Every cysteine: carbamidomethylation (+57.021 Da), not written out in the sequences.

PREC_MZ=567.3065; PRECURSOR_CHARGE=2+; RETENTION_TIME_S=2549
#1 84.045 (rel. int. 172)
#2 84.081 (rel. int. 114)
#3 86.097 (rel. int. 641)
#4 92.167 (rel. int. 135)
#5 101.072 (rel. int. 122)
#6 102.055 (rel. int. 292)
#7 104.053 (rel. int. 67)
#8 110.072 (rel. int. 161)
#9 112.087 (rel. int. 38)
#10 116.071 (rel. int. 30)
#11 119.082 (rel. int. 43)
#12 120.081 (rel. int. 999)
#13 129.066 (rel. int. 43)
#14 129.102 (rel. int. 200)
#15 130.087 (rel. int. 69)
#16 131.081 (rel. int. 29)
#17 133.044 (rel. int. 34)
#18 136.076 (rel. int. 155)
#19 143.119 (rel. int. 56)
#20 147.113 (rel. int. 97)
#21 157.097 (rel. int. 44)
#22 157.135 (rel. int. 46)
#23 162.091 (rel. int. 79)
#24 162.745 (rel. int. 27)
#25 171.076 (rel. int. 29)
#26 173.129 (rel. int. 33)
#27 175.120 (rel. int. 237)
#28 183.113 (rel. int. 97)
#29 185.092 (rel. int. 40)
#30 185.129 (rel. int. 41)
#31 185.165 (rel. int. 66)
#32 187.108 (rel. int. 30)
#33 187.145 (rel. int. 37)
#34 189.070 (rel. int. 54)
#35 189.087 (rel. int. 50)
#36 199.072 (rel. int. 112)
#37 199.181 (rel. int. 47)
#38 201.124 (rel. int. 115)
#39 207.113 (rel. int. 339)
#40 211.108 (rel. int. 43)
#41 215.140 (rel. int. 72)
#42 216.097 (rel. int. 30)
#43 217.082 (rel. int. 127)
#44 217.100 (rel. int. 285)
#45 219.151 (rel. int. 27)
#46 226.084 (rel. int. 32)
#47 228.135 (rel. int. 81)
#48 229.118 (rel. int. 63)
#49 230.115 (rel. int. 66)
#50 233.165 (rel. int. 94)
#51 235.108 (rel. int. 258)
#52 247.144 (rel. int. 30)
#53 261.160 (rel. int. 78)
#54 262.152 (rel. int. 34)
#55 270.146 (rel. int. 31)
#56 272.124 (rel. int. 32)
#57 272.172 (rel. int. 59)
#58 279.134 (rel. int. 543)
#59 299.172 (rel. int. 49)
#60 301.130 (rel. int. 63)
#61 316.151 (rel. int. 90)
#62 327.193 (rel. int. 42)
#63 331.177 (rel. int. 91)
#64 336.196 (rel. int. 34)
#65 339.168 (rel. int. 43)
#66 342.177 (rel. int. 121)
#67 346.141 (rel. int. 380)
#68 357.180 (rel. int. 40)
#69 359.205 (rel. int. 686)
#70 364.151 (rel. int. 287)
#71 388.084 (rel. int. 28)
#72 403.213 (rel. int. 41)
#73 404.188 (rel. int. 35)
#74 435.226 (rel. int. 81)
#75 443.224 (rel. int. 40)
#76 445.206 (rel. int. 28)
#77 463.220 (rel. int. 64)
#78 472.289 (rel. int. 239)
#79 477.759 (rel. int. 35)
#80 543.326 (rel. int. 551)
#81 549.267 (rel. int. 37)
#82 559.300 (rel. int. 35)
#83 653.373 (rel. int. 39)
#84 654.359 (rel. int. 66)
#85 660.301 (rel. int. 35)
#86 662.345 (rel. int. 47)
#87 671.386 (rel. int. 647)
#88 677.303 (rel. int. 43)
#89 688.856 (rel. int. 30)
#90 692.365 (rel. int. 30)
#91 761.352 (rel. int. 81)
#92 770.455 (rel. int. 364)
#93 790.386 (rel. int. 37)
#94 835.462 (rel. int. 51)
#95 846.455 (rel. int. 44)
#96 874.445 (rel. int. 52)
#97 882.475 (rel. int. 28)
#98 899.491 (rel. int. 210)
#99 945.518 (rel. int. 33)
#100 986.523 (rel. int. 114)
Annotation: y1 = 175.120, y2 = 262.152, y3 = 359.205, y4 = 472.289, y5 = 543.326, y6 = 671.386, y6^2 = 336.196, y7 = 770.455, y8 = 899.491, y9 = 986.523, b2 = 235.108, b3 = 364.151, b4 = 463.220, y3-NH3 = 342.177, y6-H2O = 653.373, y6-NH3 = 654.359, y6-H2O^2 = 327.193, y8-NH3 = 882.475, b2-H2O = 217.100, b3-H2O = 346.141, b4-H2O = 445.206, a2 = 207.113, a4 = 435.226, internal PS-CO = 157.097, internal AL-CO = 157.135, internal PS = 185.092, internal AL = 185.129, internal SE-CO = 189.087, internal SE-H2O = 199.072, internal EV-CO = 201.124, internal EV-H2O = 211.108, internal SE = 217.082, internal VQ = 228.135, internal EV = 229.118, internal VQA = 299.172, internal SEV = 316.151, internal EVQ-H2O = 339.168, internal EVQ = 357.180, immonium E-H2O = 84.045, immonium L/I = 86.097, immonium Q = 101.072, immonium E = 102.055, immonium R-NH3 = 112.087, immonium F = 120.081
Peptide call: FSEVQALPSR, probability 99%
Chemical formula: C50H80N14O16 | Calculated mass: 1132.5877 Da | Protein match: Leucine-rich repeat LGI family member 3 (Lgi3, Q8K406) | Location: 456-465 | Protein's organism: Mus musculus | Residues the ladder does not order: none

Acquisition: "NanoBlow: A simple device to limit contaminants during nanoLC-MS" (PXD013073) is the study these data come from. Species: Mus musculus. Sample details: material: brain tryptic digest; dose: 100 ng peptide injected. For digestion, trypsin was used. Which instrument and fragmentation? Q Exactive and HCD.